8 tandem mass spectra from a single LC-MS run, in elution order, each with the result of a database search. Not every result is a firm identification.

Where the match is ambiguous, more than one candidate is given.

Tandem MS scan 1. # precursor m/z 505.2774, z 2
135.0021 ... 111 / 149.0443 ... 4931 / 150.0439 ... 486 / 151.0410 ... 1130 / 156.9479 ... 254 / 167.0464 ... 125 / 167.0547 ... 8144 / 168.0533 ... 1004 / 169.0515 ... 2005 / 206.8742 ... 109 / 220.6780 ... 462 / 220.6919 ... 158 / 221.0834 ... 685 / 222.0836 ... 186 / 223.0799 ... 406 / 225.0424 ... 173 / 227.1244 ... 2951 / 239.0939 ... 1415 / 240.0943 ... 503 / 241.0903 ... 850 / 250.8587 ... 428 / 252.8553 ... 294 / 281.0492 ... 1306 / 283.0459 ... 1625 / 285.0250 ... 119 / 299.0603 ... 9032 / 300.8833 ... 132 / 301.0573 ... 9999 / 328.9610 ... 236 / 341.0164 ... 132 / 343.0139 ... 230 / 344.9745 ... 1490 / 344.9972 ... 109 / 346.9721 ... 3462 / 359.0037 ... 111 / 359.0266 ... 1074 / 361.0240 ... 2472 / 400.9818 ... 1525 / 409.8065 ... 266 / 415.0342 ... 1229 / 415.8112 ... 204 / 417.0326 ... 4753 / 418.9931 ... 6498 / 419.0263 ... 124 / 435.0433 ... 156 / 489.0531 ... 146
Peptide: no confident match
Precursor neutral mass: 1008.540 Da

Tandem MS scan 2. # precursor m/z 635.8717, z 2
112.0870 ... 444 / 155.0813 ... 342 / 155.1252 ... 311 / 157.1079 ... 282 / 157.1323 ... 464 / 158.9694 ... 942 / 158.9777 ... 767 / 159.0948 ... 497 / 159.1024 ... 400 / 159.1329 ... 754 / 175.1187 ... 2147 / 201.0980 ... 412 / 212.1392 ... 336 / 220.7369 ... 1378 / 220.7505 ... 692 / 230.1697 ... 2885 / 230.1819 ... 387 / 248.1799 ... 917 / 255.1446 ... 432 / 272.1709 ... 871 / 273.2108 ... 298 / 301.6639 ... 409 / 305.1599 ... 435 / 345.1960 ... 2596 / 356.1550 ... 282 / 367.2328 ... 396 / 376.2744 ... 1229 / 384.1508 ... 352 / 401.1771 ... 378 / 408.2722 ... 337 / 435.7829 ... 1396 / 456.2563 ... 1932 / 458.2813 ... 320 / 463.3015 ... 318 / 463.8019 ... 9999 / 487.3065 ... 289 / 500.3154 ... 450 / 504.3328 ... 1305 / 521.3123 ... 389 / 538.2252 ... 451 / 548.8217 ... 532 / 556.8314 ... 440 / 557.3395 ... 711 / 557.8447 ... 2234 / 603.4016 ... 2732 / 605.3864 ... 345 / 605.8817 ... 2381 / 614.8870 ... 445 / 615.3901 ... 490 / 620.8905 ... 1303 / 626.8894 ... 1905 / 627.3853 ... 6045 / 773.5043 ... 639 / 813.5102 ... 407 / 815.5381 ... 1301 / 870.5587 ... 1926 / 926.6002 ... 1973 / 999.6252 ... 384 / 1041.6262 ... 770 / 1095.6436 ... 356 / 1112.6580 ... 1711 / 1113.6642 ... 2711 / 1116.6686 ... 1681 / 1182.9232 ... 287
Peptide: no confident match
Precursor neutral mass: 1269.729 Da

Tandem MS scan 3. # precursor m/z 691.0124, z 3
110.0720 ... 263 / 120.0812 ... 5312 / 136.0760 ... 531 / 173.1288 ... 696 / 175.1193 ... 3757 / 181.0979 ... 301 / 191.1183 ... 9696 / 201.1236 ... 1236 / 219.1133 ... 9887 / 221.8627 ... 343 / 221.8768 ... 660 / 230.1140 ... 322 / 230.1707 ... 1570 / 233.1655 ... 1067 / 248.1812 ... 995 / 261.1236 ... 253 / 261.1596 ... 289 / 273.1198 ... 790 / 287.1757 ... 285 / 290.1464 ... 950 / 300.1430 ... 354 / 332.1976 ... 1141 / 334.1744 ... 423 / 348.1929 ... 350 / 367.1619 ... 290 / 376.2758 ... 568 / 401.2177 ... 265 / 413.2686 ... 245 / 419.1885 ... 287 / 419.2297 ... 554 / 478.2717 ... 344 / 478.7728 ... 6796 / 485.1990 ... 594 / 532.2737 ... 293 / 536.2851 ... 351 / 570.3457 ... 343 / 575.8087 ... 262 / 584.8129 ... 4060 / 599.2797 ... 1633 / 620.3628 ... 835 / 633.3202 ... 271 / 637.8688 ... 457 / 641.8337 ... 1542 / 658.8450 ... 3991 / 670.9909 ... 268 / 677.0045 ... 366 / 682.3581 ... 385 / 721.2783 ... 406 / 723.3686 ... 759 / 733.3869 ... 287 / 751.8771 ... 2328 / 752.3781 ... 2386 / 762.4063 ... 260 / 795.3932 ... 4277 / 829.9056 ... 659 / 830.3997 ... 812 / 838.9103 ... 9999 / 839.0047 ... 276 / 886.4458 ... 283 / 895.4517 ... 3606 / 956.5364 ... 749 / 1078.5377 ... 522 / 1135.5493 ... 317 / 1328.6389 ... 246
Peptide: no reliable match
Precursor neutral mass: 2070.015 Da

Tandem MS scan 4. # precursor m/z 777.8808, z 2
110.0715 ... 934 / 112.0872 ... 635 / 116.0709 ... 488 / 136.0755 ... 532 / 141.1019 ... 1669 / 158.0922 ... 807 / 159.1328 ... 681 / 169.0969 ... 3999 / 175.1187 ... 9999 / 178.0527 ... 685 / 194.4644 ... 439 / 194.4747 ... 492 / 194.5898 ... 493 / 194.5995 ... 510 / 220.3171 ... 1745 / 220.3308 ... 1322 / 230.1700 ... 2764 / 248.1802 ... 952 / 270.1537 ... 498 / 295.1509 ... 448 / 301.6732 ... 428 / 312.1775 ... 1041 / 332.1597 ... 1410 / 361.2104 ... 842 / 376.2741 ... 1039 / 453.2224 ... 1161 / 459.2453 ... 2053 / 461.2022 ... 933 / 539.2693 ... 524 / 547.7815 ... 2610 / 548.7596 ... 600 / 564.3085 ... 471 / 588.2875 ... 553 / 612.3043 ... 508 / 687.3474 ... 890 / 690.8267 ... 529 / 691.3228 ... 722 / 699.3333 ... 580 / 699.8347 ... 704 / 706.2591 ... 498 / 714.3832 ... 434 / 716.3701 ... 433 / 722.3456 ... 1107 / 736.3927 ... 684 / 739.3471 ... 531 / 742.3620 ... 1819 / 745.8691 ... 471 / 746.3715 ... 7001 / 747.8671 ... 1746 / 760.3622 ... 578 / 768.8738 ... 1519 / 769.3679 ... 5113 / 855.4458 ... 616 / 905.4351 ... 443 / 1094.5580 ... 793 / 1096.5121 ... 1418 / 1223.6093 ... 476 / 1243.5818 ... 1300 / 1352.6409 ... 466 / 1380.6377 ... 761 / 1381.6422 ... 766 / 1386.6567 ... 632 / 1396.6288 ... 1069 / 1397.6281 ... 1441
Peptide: unidentified
Precursor neutral mass: 1553.747 Da

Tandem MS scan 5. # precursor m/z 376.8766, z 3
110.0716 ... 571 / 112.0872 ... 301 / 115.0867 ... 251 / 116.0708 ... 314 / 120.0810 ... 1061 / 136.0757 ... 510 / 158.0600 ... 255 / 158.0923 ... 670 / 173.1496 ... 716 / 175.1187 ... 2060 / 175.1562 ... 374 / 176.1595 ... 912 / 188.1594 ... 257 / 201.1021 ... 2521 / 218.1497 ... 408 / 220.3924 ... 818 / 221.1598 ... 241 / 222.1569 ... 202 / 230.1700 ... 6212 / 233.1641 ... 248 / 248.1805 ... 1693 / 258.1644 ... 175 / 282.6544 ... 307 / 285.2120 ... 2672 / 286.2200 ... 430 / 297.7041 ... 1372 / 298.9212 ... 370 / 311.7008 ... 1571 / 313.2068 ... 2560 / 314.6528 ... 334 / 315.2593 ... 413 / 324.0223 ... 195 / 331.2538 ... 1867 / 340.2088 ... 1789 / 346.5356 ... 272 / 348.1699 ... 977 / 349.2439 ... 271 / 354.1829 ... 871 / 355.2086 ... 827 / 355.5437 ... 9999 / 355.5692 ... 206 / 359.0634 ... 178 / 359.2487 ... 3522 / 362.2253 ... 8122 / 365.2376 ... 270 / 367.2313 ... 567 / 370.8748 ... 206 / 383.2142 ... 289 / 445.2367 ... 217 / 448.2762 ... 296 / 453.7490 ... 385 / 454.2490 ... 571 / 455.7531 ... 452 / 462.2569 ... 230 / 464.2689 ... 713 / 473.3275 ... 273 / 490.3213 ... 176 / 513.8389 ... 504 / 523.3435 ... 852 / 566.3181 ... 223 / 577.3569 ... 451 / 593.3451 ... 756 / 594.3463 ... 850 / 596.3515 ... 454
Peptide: unidentified
Precursor neutral mass: 1127.608 Da

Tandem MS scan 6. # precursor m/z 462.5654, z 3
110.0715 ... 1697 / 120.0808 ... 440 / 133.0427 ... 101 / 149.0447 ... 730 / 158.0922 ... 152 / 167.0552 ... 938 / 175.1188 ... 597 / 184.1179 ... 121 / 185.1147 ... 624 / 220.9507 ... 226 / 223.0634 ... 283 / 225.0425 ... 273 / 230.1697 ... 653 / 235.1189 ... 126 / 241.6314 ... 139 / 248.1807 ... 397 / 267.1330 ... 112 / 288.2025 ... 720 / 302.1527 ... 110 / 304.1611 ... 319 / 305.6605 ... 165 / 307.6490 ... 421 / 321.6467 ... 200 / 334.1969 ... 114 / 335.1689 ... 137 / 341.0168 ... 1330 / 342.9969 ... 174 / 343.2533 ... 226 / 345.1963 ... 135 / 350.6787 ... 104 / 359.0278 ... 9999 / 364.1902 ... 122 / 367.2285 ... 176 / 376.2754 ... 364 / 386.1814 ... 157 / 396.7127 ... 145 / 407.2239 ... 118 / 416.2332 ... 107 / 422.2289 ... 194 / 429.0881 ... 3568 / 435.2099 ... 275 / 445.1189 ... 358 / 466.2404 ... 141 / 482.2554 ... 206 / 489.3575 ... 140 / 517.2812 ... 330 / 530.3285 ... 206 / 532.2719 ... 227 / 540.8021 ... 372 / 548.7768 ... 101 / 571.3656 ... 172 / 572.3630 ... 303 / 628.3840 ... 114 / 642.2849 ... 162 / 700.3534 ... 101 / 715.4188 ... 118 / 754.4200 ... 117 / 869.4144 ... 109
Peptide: unknown
Precursor neutral mass: 1384.674 Da

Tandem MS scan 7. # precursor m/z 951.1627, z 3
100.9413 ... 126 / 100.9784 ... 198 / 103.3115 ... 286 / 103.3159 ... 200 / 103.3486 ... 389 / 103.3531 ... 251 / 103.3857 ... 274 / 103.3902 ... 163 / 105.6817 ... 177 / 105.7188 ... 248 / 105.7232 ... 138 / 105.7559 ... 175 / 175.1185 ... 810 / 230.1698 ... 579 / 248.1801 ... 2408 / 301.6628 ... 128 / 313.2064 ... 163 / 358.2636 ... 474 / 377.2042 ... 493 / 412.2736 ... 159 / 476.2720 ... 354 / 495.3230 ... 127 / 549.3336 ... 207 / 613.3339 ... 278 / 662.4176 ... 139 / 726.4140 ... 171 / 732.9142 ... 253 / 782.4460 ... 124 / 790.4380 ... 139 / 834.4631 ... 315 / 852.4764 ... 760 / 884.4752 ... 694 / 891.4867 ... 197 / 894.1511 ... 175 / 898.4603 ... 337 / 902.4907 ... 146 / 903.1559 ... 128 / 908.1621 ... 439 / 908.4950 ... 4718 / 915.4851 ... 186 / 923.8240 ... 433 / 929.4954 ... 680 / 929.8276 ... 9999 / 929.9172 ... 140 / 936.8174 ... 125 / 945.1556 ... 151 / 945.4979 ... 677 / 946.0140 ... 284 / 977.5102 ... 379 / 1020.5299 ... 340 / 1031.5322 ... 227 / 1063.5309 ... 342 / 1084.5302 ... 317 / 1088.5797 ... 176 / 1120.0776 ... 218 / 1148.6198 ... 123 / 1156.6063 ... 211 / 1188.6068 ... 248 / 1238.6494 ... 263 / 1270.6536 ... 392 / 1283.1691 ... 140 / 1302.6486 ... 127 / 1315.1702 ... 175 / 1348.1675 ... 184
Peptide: no reliable match
Precursor neutral mass: 2850.466 Da

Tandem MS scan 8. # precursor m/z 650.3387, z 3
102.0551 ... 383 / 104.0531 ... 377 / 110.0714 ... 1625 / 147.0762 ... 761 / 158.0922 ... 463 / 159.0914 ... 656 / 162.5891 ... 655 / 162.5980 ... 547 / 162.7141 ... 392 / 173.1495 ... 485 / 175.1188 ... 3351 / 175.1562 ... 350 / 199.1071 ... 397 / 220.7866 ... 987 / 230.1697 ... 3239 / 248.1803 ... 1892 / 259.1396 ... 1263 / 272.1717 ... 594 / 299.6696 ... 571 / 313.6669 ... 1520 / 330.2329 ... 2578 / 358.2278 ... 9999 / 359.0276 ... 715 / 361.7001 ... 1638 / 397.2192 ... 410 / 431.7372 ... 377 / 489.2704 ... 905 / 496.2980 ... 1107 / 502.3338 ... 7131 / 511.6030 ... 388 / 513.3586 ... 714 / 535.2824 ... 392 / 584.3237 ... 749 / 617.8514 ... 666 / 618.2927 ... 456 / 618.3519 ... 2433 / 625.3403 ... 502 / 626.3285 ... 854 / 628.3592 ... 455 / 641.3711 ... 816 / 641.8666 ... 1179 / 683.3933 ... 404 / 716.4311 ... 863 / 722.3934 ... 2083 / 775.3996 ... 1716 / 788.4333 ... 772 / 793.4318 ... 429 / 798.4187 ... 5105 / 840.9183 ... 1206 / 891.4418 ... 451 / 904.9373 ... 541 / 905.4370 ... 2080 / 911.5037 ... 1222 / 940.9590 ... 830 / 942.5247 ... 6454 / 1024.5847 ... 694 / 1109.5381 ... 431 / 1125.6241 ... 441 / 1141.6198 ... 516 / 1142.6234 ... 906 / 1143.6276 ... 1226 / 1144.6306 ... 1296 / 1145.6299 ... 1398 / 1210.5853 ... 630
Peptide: [TMT6plex]-GMAHITGGGFYENIPR
ID confidence: 50%
Precursor neutral mass: 1947.994 Da
Annotation:
102.0551 ... 383 E immonium / 104.0531 ... 377 M immonium / 110.0714 ... 1625 H immonium / 147.0762 ... 761 none / 158.0922 ... 463 y1-NH3 / 159.0914 ... 656 none / 162.5891 ... 655 none / 162.5980 ... 547 none / 162.7141 ... 392 none / 173.1495 ... 485 none / 175.1188 ... 3351 y1 / 175.1562 ... 350 none / 199.1071 ... 397 none / 220.7866 ... 987 none / 230.1697 ... 3239 cleaved tag / 248.1803 ... 1892 none / 259.1396 ... 1263 none / 272.1717 ... 594 y2 / 299.6696 ... 571 none / 313.6669 ... 1520 b4²⁺ / 330.2329 ... 2578 none / 358.2278 ... 9999 none / 359.0276 ... 715 none / 361.7001 ... 1638 none / 397.2192 ... 410 none / 431.7372 ... 377 none / 489.2704 ... 905 b3 / 496.2980 ... 1107 none / 502.3338 ... 7131 none / 511.6030 ... 388 none / 513.3586 ... 714 none / 535.2824 ... 392 none / 584.3237 ... 749 none / 617.8514 ... 666 none / 618.2927 ... 456 none / 618.3519 ... 2433 none / 625.3403 ... 502 none / 626.3285 ... 854 b4 / 628.3592 ... 455 none / 641.3711 ... 816 none / 641.8666 ... 1179 none / 683.3933 ... 404 none / 716.4311 ... 863 none / 722.3934 ... 2083 none / 775.3996 ... 1716 none / 788.4333 ... 772 none / 793.4318 ... 429 none / 798.4187 ... 5105 none / 840.9183 ... 1206 none / 891.4418 ... 451 none / 904.9373 ... 541 none / 905.4370 ... 2080 none / 911.5037 ... 1222 none / 940.9590 ... 830 none / 942.5247 ... 6454 none / 1024.5847 ... 694 none / 1109.5381 ... 431 y10 / 1125.6241 ... 441 none / 1141.6198 ... 516 none / 1142.6234 ... 906 none / 1143.6276 ... 1226 none / 1144.6306 ... 1296 none / 1145.6299 ... 1398 none / 1210.5853 ... 630 y11
Probable co-eluting peptide: [TMT6plex]-QPEVDLLTR, 2+, precursor 650.38. Ions: 502.3338 [y4]; 584.3237 [b3]; 683.3933 [b4]; 716.4311 [y6]; 798.4187 [b5]; 911.5037 [b6]; 942.5247 [y8]; 1024.5847 [b7]

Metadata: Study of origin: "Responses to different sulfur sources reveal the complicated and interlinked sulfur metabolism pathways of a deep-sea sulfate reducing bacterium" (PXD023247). Species of origin: Oceanidesulfovibrio marinus. Sample conditions: run type: fraction series; strain: CS1; material: cells. Proteolytic enzyme: trypsin. Precursors were fragmented using HCD; instrument: Q Exactive Plus.